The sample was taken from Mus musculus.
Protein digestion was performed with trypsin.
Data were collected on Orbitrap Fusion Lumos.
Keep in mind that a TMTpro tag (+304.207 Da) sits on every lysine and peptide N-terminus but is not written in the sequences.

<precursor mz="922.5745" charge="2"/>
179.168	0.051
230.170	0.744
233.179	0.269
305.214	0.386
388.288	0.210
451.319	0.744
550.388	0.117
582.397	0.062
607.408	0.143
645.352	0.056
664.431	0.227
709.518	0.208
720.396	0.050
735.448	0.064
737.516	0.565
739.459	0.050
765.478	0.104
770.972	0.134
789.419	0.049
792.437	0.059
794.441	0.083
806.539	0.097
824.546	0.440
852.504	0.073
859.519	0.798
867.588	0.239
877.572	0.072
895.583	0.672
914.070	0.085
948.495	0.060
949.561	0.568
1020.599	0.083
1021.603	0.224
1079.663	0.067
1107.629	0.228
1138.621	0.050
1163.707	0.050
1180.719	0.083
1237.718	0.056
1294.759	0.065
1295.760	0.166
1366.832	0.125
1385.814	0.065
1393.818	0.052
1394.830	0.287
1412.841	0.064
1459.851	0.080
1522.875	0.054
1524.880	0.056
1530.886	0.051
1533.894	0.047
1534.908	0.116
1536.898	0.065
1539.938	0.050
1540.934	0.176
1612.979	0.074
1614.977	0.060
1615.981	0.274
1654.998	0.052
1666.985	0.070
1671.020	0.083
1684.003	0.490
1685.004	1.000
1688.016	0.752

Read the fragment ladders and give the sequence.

A neutral mass of 1843.134 Da follows from the precursor at m/z 922.5745 with charge 2+.

The y ladder begins at 19.018 (water plus a proton) and is read from the C-terminus:
y1 451.319: +432.301 = K(+304.21)
y2 550.388: +99.069 = V
y3 607.408: +57.020 = G
y4 664.431: +57.023 = G
y5 765.478: +101.047 = T
y6 852.504: +87.026 = S
y7 949.561: +97.057 = P
y8 1020.599: +71.038 = A
y9 1107.629: +87.030 = S
Taking the last y ion from MH+ leaves 736.51 = K(+304.21) with the terminal +304.21

For the b series, read from the N-terminus and start from a proton (1.007):
b1 737.516: +736.509 = K(+304.21) with the terminal +304.21
b2 824.546: +87.030 = S
b3 895.583: +71.037 = A
b5 1079.663: +184.080 = possibly P + S
b6 1180.719: +101.056 = T
b? 1294.759: +114.040 = tentatively N, or G + G
b? 1393.818: +99.059 = V
Remaining mass between the last b ion and MH+ - H2O: 432.31 = K(+304.21)

The peptide matched here is KSAPSTGGVK; its mass is calculated as 1843.135 Da.

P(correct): 99%
Fragment assignments: [(451.32, "y1"), (550.39, "y2"), (607.41, "y3"), (664.43, "y4"), (765.48, "y5"), (852.50, "y6"), (949.56, "y7"), (1020.60, "y8"), (1107.63, "y9"), (737.52, "b1"), (824.55, "b2"), (895.58, "b3"), (1079.66, "b5"), (1180.72, "b6"), (1294.76, "b8"), (1393.82, "b9"), (806.54, "b2-H2O"), (877.57, "b3-H2O"), (709.52, "a1"), (867.59, "a3"), (305.21, "intact tag")]